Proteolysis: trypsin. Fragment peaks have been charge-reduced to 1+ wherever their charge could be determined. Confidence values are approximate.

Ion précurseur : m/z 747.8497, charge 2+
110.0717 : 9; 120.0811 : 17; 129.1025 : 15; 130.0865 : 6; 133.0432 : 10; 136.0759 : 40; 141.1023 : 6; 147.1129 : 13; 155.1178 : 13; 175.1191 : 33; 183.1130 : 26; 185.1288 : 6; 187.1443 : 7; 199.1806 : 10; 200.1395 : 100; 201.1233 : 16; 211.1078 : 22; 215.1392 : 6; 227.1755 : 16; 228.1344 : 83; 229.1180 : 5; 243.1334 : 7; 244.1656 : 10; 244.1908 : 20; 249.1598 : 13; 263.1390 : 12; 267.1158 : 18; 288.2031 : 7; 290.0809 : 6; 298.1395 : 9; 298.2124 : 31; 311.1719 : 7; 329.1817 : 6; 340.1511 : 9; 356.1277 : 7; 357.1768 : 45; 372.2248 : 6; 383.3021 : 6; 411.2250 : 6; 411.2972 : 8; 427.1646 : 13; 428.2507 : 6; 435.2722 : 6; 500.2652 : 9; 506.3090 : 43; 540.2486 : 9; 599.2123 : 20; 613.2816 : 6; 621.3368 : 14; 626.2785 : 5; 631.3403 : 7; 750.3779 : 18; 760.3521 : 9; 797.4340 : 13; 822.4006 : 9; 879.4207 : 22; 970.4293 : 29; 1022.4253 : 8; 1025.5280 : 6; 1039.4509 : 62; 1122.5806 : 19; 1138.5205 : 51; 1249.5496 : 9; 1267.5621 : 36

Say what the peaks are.
175.1191 → y1
288.2031 → y2
435.2722 → y3
506.3090 → y4
621.3368 → y5
750.3779 → y6
879.4207 → y7
1039.4509 → y8
1138.5205 → y9
1267.5621 → y10
228.1344 → b2
357.1768 → b3
1022.4253 → y8-NH3
1249.5496 → y10-H2O
211.1078 → b2-NH3
340.1511 → b3-NH3
200.1395 → a2
329.1817 → a3
201.1233 → int. EV-CO
215.1392 → int. LE-CO
229.1180 → int. EV
243.1334 → int. LE
290.0809 → int. C[Carbamidomethyl]E
120.0811 → Imm-F
133.0432 → Imm-C(cam)

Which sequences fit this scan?
NLEVC[Carbamidomethyl]EEDAFLR
Estimated confidence: high, 99%

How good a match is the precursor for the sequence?
We calculate m/z 747.8483, so the error is +1.9 ppm.

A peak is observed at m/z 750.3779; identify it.
Peak m/z 750.3779 -> y6: the last 6 residues (EDAFLR), charge 1+.

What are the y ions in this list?
y1, y2, y3, y4, y5, y6, y7, y8, y9 and y10.